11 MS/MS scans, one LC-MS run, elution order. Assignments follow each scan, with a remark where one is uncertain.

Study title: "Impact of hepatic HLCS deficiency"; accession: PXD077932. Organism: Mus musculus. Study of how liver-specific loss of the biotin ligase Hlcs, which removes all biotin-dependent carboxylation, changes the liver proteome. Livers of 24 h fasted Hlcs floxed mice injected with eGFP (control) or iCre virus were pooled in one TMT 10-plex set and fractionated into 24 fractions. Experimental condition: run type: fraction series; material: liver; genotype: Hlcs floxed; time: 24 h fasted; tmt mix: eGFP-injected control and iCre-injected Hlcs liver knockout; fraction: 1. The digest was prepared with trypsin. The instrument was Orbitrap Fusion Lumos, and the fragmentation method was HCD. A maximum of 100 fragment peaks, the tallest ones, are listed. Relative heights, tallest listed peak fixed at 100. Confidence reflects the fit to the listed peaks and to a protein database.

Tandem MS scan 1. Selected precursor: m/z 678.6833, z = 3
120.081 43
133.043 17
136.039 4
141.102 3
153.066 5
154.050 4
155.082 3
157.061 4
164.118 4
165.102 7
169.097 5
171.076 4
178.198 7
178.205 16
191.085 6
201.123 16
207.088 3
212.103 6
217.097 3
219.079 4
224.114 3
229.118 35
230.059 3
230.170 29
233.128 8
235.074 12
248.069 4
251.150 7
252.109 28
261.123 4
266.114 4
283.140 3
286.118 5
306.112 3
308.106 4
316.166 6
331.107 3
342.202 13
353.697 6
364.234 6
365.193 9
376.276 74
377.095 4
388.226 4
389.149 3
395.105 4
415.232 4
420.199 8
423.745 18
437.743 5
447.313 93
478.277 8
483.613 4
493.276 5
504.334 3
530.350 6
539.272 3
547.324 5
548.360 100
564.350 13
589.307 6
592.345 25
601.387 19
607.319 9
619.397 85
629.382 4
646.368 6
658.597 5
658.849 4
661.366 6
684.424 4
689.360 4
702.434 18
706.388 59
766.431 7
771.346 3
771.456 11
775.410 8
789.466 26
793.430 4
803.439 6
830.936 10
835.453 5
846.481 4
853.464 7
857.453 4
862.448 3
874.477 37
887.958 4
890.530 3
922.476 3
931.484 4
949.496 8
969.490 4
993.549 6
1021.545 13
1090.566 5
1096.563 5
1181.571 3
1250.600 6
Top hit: VELLHNPAFC[Carbamidomethyl]SM[Oxidation]ATAK[TMT6plex], probability 99%
Chemical formula: C86[13C]4H145N22[15N]O26S2
Error: +0.2 ppm
Explained intensity: 80%
Source protein: Complement C3 (C3, P01027)
Ion assignments:
  120.081 imm(F)
  133.043 imm(C(cam))
  141.102 int(PA-28)
  169.097 int(PA)
  191.085 int(M[Oxidation]A-28)
  201.123 a2
  212.103 int(NP)
  219.079 int(M[Oxidation]A)
  224.114 int(HN-28)
  229.118 b2
  230.059 int(C[Carbamidomethyl]S-18)
  230.170 tag ion
  235.074 int(SM[Oxidation])
  248.069 int(C[Carbamidomethyl]S)
  251.150 int(LH)
  252.109 int(HN)
  283.140 int(NPA)
  306.112 int(SM[Oxidation]A)
  308.106 int(FC[Carbamidomethyl])
  316.166 int(PAF)
  342.202 b3
  353.697 b6(2+)
  364.234 int(LLH)
  365.193 int(LHN)
  376.276 y1
  377.095 int(C[Carbamidomethyl]SM[Oxidation]-18)
  395.105 int(C[Carbamidomethyl]SM[Oxidation])
  420.199 int(HNPA)
  437.743 b8(2+)
  447.313 y2
  478.277 int(LLHN)
  493.276 int(ELLH)
  530.350 y3-18
  548.360 y3
  564.350 a5
  592.345 b5
  601.387 y4-18
  619.397 y4
  689.360 b6-17
  702.434 y5-64
  706.388 b6
  766.431 y5
  789.466 y6-64
  803.439 b7
  835.453 y6-18
  846.481 a8
  853.464 y6
  857.453 b8-17
  874.477 b8
  949.496 y7-64
  993.549 a9
  1021.545 b9
  1096.563 y8-64
  1181.571 b10
  1250.600 b11-18

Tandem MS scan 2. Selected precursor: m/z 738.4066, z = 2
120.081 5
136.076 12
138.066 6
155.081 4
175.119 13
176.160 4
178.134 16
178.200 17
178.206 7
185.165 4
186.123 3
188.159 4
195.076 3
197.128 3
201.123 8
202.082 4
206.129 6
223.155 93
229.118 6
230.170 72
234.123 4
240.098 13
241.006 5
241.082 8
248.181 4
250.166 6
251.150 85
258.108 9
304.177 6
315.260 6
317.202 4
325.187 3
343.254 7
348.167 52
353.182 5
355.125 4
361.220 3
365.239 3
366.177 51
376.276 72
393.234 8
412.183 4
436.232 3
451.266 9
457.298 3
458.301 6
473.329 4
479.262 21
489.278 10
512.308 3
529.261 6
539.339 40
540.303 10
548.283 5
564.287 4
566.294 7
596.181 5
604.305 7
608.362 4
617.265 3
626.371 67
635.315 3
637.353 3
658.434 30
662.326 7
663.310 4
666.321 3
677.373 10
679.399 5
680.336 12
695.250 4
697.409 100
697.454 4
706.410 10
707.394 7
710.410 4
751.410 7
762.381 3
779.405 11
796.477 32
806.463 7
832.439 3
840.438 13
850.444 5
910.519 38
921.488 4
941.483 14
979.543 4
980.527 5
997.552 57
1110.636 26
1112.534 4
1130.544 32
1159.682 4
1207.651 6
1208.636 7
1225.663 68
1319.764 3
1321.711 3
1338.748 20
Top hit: HLDLSNVASYK[TMT6plex], probability 99%
Chemical formula: C63[13C]4H107N16[15N]O20
Error: +0.2 ppm
Explained intensity: 71%
Source protein: Protein kinase C and casein kinase substrate in neurons protein 2 (Pacsin2, Q9WVE8)
Ion assignments:
  136.076 imm(Y)
  201.123 int(LS)
  202.082 int(SN)
  223.155 a2
  229.118 int(LD)
  230.170 tag ion
  251.150 b2
  348.167 b3-18
  366.177 b3
  376.276 y1
  451.266 a4
  479.262 b4
  539.339 y2
  548.283 b5-18
  566.294 b5
  608.362 y3-18
  626.371 y3
  662.326 b6-18
  663.310 b6-17
  679.399 y4-18
  680.336 b6
  697.409 y4
  751.410 a7
  762.381 b7-17
  779.405 b7
  796.477 y5
  832.439 b8-18
  850.444 b8
  910.519 y6
  979.543 y7-18
  980.527 y7-17
  997.552 y7
  1110.636 y8
  1207.651 y9-18
  1208.636 y9-17
  1225.663 y9
  1321.711 y10-17
  1338.748 y10

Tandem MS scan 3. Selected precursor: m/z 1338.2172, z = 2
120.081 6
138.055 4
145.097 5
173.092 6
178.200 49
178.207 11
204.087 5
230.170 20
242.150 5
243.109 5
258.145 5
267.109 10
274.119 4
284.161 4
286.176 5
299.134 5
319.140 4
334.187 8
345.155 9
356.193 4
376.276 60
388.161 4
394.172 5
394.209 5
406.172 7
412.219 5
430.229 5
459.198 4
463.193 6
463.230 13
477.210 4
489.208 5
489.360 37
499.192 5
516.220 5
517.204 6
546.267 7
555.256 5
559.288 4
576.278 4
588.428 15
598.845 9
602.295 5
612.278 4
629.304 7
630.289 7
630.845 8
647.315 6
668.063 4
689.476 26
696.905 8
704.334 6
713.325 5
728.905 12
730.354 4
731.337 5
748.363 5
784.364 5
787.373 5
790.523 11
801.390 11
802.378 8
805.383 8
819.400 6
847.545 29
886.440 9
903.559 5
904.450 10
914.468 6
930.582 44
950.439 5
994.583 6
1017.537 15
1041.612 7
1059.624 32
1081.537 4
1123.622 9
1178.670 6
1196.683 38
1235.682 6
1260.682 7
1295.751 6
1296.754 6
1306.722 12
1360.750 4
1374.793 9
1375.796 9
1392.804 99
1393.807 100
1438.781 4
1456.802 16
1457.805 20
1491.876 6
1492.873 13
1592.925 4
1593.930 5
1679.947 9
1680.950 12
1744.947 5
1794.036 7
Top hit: TAIGSFNGALSTVPVHEM[Oxidation]GTTVIK[TMT6plex], probability 99%
Chemical formula: C115[13C]4H196N29[15N]O37S
Error: -0.2 ppm
Explained intensity: 66%
Ion assignments:
  120.081 imm(F)
  145.097 a2
  173.092 b2
  230.170 tag ion
  242.150 int(AIG)
  243.109 int(NGA)
  258.145 int(IGS)
  286.176 b3
  319.140 int(FNG)
  334.187 int(PVH)
  356.193 int(NGAL)
  376.276 y1
  406.172 int(GSFN)
  412.219 b5-18
  430.229 b5
  463.230 int(PVHE)
  489.360 y2
  559.288 b6-18
  588.428 y3
  689.476 y4
  730.354 b8-18
  731.337 b8-17
  748.363 b8
  790.523 y5
  801.390 b9-18
  802.378 b9-17
  819.400 b9
  847.545 y6
  914.468 b10-18
  930.582 y7-64
  994.583 y7
  1059.624 y8-64
  1123.622 y8
  1196.683 y9-64
  1260.682 y9
  1295.751 y10-64
  1296.754 y10-64 isotope
  1392.804 y11-64
  1393.807 y11-64 isotope
  1438.781 y11-18
  1456.802 y11
  1457.805 y11 isotope
  1491.876 y12-64
  1592.925 y13-64
  1593.930 y13-64 isotope
  1679.947 y14-64
  1680.950 y14-64 isotope

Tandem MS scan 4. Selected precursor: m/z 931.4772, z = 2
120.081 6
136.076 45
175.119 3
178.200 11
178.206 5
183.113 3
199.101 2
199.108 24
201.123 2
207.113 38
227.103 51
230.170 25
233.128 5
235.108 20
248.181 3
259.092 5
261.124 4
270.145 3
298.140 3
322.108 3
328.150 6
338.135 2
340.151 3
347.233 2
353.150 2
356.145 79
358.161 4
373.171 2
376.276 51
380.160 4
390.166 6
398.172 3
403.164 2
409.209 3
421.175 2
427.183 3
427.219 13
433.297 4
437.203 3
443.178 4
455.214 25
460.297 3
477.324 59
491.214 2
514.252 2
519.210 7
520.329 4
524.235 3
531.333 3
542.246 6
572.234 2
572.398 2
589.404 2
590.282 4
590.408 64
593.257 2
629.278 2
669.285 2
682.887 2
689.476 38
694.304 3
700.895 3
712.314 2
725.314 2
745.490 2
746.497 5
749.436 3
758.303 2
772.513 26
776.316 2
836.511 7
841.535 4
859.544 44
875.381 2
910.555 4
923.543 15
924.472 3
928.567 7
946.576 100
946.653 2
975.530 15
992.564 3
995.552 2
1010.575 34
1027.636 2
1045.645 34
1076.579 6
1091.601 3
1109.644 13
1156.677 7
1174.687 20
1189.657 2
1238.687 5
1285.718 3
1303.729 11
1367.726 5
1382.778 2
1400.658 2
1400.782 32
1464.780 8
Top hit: SFYPEEVSSM[Oxidation]VLTK[TMT6plex], probability 99%
Chemical formula: C81[13C]4H133N16[15N]O27S
Error: +0.9 ppm
Explained intensity: 75%
Source protein: Heat shock cognate 71 kDa protein (Hspa8, P63017)
Ion assignments:
  120.081 imm(F)
  136.076 imm(Y)
  207.113 a2
  230.170 tag ion
  235.108 b2
  322.108 int(SSM[Oxidation])
  338.135 int(PEE-18)
  340.151 int(EEV-18)
  356.145 int(PEE)
  358.161 int(EEV)
  376.276 y1
  380.160 b3-18
  390.166 int(YPE)
  398.172 b3
  421.175 int(VSSM[Oxidation])
  455.214 int(PEEV)
  460.297 y2-17
  477.324 y2
  519.210 int(YPEE)
  542.246 int(PEEVS)
  572.398 y3-18
  590.408 y3
  629.278 int(PEEVSS)
  689.476 y4
  772.513 y5-64
  836.511 y5
  859.544 y6-64
  923.543 y6
  946.576 y7-64
  992.564 y7-18
  1010.575 y7
  1045.645 y8-64
  1109.644 y8
  1174.687 y9-64
  1238.687 y9
  1303.729 y10-64
  1367.726 y10
  1400.782 y11-64
  1464.780 y11

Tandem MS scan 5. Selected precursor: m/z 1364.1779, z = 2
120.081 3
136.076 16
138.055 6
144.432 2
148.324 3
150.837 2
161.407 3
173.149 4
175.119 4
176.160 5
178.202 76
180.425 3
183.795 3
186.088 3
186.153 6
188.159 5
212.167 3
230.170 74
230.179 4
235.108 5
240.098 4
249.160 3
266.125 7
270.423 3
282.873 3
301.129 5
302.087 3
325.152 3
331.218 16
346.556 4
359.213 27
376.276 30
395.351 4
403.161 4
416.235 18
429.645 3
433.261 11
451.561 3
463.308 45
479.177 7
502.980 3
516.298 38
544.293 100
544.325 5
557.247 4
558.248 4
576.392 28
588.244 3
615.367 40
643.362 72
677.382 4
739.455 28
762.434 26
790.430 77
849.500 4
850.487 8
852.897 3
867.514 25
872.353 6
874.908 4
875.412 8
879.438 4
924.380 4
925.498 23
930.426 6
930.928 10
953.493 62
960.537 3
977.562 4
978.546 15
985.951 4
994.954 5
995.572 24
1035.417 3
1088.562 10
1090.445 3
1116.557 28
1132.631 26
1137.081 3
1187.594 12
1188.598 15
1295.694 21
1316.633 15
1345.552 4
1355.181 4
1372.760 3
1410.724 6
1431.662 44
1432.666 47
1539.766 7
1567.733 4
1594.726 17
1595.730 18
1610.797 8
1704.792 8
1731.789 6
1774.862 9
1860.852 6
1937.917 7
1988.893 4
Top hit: [TMT6plex]-EGQVFYYAEDYHQQYLSK[TMT6plex] at M+1, probability 99%
Chemical formula: C121[13C]8H182N26[15N]2O37
Explained intensity: 80%
Source protein: Mitochondrial peptide methionine sulfoxide reductase (Msra, Q9D6Y7)
Ion assignments:
  120.081 imm(F)
  136.076 imm(Y)
  186.088 int(GQ)
  230.170 tag ion
  235.108 int(YA)
  266.125 int(HQ)
  301.129 int(YH)
  331.218 a1
  359.213 b1
  376.276 y1
  416.235 b2
  463.308 y2
  479.177 int(YAED)
  516.298 a3
  544.293 b3
  557.247 int(YHQQ)
  558.248 int(YHQQ) isotope
  576.392 y3
  615.367 a4
  643.362 b4
  739.455 y4
  762.434 a5
  790.430 b5
  849.500 y5-18
  850.487 y5-17
  867.514 y5
  925.498 a6
  930.426 b13(2+)
  930.928 b13(2+) isotope
  953.493 b6
  977.562 y6-18
  978.546 y6-17
  985.951 b14-17(2+)
  995.572 y6
  1088.562 a7
  1116.557 b7
  1132.631 y7
  1187.594 b8
  1188.598 b8 isotope
  1295.694 y8
  1316.633 b9
  1410.724 y9
  1431.662 b10
  1432.666 b10 isotope
  1539.766 y10
  1594.726 b11
  1595.730 b11 isotope
  1610.797 y11
  1731.789 b12

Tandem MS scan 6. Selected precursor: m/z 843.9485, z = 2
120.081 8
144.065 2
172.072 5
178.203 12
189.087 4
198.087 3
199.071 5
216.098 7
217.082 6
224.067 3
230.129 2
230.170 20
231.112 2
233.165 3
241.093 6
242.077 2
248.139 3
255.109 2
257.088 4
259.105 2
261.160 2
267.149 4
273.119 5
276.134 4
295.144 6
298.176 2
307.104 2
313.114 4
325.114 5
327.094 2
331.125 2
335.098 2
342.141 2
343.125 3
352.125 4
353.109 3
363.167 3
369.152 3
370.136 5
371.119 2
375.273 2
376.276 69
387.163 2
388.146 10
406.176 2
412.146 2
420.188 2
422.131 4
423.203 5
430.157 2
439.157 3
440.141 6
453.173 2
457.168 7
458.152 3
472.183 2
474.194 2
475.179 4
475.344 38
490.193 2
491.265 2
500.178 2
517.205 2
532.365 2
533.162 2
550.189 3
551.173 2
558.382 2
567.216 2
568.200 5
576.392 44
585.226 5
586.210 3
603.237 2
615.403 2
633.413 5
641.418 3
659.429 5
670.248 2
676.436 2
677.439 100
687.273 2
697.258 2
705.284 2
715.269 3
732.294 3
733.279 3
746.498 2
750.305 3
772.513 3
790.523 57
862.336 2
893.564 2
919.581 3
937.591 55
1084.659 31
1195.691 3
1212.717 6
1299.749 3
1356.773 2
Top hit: DTNGSQFFITTVK[TMT6plex], probability 99%
Chemical formula: C73[13C]4H120N17[15N]O24
Error: -0.2 ppm
Explained intensity: 82%
Source protein: Peptidyl-prolyl cis-trans isomerase B (Ppib, P24369)
Ion assignments:
  120.081 imm(F)
  172.072 int(NG)
  189.087 a2
  198.087 int(TN-18)
  199.071 b2-18
  216.098 int(TN)
  217.082 b2
  230.170 tag ion
  233.165 int(FI-28)
  241.093 int(NGS-18)
  248.139 int(QF-28)
  255.109 int(TNG-18)
  259.105 int(NGS)
  261.160 int(FI)
  267.149 int(FF-28)
  273.119 int(TNG)
  276.134 int(QF)
  295.144 int(FF)
  313.114 b3-18
  331.125 b3
  363.167 int(SQF)
  370.136 b4-18
  371.119 b4-17
  376.276 y1
  387.163 int(NGSQ)
  388.146 b4
  420.188 int(GSQF)
  423.203 int(QFF)
  457.168 b5-18
  458.152 b5-17
  475.179 b5
  475.344 y2
  558.382 y3-18
  576.392 y3
  585.226 b6-18
  586.210 b6-17
  603.237 b6
  659.429 y4-18
  677.439 y4
  732.294 b7-18
  733.279 b7-17
  750.305 b7
  772.513 y5-18
  790.523 y5
  919.581 y6-18
  937.591 y6
  1084.659 y7
  1195.691 y8-17
  1212.717 y8
  1299.749 y9
  1356.773 y10

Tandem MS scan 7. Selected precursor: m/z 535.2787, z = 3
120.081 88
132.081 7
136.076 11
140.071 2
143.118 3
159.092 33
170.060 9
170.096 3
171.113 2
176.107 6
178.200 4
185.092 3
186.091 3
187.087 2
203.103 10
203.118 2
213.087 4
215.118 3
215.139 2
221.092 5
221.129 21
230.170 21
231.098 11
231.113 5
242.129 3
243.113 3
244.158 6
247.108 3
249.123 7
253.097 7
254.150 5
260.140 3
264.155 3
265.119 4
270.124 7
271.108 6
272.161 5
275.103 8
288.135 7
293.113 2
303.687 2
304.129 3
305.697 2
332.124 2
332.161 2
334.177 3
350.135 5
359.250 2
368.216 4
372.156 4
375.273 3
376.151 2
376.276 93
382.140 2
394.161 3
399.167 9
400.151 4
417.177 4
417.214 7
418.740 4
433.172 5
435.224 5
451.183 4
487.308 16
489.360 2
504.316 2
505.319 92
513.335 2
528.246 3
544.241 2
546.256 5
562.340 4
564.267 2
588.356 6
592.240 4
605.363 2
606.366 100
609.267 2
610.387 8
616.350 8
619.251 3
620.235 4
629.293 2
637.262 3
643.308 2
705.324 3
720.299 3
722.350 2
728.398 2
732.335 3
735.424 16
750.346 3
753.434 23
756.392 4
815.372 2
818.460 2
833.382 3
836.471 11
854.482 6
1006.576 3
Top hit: WTEYGLTFTEK[TMT6plex], probability 99%
Chemical formula: C73[13C]4H111N14[15N]O22
Error: +0.6 ppm
Explained intensity: 81%
Source protein: Non-selective voltage-gated ion channel VDAC1 (Vdac1, Q60932)
Ion assignments:
  120.081 imm(F)
  136.076 imm(Y)
  143.118 int(GL-28)
  159.092 imm(W)
  171.113 int(GL)
  203.103 int(TE-28)
  213.087 int(TE-18)
  215.139 int(LT)
  221.092 int(YG)
  221.129 int(TF-28)
  230.170 tag ion
  231.098 int(TE)
  231.113 int(TF-18)
  244.158 y2-18(2+)
  249.123 int(TF)
  254.150 int(GLT-18)
  260.140 a2
  265.119 int(EY-28)
  270.124 b2-18
  272.161 int(GLT)
  275.103 int(EY-18)
  288.135 b2
  293.113 int(EY)
  303.687 y3(2+)
  332.124 int(EYG-18)
  334.177 int(YGL)
  350.135 int(EYG)
  359.250 y1-17
  368.216 y4-18(2+)
  376.151 int(TEY-18)
  376.276 y1
  394.161 int(TEY)
  399.167 b3-18
  417.177 b3
  418.740 y5-18(2+)
  435.224 int(YGLT)
  451.183 int(TEYG)
  487.308 y2-18
  505.319 y2
  588.356 y3-18
  606.366 y3
  609.267 a5
  619.251 b5-18
  637.262 b5
  722.350 a6
  732.335 b6-18
  735.424 y4-18
  750.346 b6
  753.434 y4
  833.382 b7-18
  836.471 y5-18
  854.482 y5
  1006.576 y7-18

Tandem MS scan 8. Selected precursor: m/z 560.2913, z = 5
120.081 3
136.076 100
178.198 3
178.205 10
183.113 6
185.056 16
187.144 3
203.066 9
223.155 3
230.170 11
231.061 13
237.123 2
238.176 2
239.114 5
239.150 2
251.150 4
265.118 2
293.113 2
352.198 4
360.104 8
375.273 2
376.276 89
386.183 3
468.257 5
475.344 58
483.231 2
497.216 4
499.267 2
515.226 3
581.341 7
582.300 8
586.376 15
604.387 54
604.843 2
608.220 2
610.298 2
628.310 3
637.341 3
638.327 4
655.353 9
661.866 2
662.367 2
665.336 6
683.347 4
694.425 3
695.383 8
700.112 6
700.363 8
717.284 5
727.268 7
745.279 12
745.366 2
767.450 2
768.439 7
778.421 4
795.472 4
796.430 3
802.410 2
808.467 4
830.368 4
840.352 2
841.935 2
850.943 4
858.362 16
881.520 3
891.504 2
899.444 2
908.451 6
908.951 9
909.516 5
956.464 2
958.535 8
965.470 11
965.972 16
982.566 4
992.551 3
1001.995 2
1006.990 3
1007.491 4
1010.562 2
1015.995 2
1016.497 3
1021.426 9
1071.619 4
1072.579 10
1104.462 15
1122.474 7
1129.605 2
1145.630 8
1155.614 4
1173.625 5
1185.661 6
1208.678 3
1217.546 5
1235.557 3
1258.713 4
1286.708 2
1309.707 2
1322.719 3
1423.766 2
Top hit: DDEFTHLYTLIVRPDNTYEVK[TMT6plex], probability 99%
Chemical formula: C124[13C]4H194N29[15N]O40
Error: +1.0 ppm
Explained intensity: 72%
Source protein: Calreticulin (Calr, P14211)
Ion assignments:
  120.081 imm(F)
  136.076 imm(Y)
  203.066 a2
  223.155 int(HL-28)
  230.170 tag ion
  231.061 b2
  237.123 int(YT-28)
  238.176 y2(2+)
  239.114 int(TH)
  251.150 int(HL)
  265.118 int(YT)
  293.113 int(YE)
  352.198 int(THL)
  360.104 b3
  376.276 y1
  386.183 int(FTH)
  468.257 int(VRPD)
  475.344 y2
  483.231 int(RPDN)
  499.267 int(FTHL)
  515.226 int(EFTH)
  586.376 y3-18
  604.387 y3
  608.220 b5
  700.112 precursor(4+)
  700.363 precursor(4+) isotope
  717.284 a6
  727.268 b6-18
  745.279 b6
  767.450 y4
  802.410 b13(2+)
  830.368 a7
  840.352 b7-18
  841.935 b14-18(2+)
  850.943 b14(2+)
  858.362 b7
  899.444 b15-18(2+)
  908.451 b15(2+)
  908.951 b15(2+) isotope
  956.464 b16-18(2+)
  965.470 b16(2+)
  965.972 b16(2+) isotope
  1006.990 b17-18(2+)
  1007.491 b17-17(2+)
  1015.995 b17(2+)
  1016.497 b17(2+) isotope
  1021.426 b8
  1104.462 b9-18
  1122.474 b9
  1217.546 b10-18
  1235.557 b10

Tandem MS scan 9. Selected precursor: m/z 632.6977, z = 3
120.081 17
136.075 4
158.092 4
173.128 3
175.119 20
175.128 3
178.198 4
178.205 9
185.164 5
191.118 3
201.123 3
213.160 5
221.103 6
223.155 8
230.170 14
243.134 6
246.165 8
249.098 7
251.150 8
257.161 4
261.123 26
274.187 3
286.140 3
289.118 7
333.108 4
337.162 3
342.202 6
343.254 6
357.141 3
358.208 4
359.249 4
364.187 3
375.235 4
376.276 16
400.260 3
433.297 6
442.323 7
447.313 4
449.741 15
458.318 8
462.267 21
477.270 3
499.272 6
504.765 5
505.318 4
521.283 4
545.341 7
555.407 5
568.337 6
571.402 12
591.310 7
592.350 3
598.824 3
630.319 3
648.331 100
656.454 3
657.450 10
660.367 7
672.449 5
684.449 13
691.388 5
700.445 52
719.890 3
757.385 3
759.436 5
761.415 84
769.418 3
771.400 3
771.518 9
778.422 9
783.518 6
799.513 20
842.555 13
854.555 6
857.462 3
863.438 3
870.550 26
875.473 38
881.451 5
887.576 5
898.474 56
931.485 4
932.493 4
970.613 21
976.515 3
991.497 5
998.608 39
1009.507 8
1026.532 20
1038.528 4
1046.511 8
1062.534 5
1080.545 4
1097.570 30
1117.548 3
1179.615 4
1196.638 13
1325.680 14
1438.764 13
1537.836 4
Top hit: unidentified

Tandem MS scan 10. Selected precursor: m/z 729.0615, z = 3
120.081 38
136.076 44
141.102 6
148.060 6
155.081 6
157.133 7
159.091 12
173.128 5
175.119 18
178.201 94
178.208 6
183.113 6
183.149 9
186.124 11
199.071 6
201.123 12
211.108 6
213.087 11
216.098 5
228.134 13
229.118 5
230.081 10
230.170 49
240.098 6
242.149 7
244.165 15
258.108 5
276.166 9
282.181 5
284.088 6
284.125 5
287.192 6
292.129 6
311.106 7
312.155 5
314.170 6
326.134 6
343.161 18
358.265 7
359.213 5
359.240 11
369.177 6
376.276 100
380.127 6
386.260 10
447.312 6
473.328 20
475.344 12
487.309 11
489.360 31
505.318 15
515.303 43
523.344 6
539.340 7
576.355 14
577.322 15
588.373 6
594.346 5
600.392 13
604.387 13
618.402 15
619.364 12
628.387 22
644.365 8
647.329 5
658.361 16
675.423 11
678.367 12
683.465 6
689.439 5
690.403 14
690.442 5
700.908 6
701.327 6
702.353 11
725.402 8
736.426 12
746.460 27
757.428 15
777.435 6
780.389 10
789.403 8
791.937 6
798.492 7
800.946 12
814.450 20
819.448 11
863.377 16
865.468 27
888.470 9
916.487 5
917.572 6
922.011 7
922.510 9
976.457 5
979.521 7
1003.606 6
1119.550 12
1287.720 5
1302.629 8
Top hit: LNDLEEALQQAK[TMT6plex]EDLAR, probability 90%
Chemical formula: C90[13C]4H158N25[15N]O33
Error: +1.7 ppm
Explained intensity: 17%
Source protein: Keratin, type II cytoskeletal 2 epidermal (KRT2, P35908)
Ion assignments:
  175.119 y1
  211.108 b2-17
  228.134 b2
  230.170 tag ion
  326.134 b3-17
  343.161 b3
  359.240 y3
  644.365 y9(2+)
  700.908 y10(2+)
  736.426 y11(2+)
  791.937 b12(2+)
  800.946 y12(2+)
  865.468 y13(2+)
  922.011 y14(2+)
  922.510 y14(2+) isotope
  979.521 y15(2+)
  1287.720 y9

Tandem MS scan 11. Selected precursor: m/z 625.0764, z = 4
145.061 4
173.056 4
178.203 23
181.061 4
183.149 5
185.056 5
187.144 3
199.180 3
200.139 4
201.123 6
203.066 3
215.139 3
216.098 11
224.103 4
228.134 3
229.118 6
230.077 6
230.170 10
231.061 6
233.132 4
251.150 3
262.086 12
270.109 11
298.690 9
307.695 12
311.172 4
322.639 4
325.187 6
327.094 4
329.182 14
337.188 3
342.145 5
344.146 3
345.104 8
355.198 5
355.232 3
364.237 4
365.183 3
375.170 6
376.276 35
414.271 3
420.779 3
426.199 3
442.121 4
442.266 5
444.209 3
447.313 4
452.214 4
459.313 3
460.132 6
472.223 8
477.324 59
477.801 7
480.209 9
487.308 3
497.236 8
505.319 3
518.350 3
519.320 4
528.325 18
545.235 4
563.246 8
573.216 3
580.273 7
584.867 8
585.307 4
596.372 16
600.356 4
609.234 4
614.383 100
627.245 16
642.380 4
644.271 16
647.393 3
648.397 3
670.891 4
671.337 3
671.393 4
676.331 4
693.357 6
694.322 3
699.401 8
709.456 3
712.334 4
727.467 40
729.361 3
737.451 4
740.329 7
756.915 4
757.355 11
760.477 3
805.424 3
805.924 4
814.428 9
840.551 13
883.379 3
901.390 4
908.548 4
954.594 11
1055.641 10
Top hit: DGPLNM[Oxidation]ILDDGGDLTNLIHTK[TMT6plex], probability 99%
Chemical formula: C104[13C]4H178N27[15N]O37S
Error: +1.3 ppm
Explained intensity: 80%
Ion assignments:
  145.061 a2
  173.056 b2
  187.144 int(LT-28)
  200.139 int(LN-28)
  201.123 int(LD-28)
  203.066 int(DD-28)
  215.139 int(LT)
  216.098 int(TN)
  228.134 int(LN)
  229.118 int(LD)
  230.077 int(DGG)
  230.170 tag ion
  231.061 int(DD)
  251.150 int(IH)
  262.086 int(NM[Oxidation])
  270.109 b3
  298.690 y3-18(2+)
  307.695 y3(2+)
  311.172 int(LTN-18)
  325.187 int(PLN)
  329.182 int(LTN)
  344.146 int(LDD)
  345.104 int(DDGG)
  355.232 y4-18(2+)
  364.237 y4(2+)
  365.183 b4-18
  375.170 int(LNM[Oxidation])
  376.276 y1
  420.779 y5(2+)
  442.266 int(LTNL)
  444.209 int(DLTN)
  459.313 y2-18
  472.223 int(PLNM[Oxidation])
  477.324 y2
  477.801 y6(2+)
  480.209 b5-17
  497.236 b5
  519.320 y7-18(2+)
  528.325 y7(2+)
  580.273 b6-64
  584.867 y8(2+)
  585.307 int(PLNM[Oxidation]I)
  596.372 y3-18
  614.383 y3
  627.245 b6-17
  642.380 y9(2+)
  644.271 b6
  670.891 y10(2+)
  671.393 y10(2+) isotope
  693.357 b7-64
  699.401 y11(2+)
  709.456 y4-18
  727.467 y4
  729.361 a7
  740.329 b7-17
  756.915 y12(2+)
  757.355 b7
  805.424 y13-18(2+)
  805.924 y13-18(2+) isotope
  814.428 y13(2+)
  840.551 y5
  954.594 y6
  1055.641 y7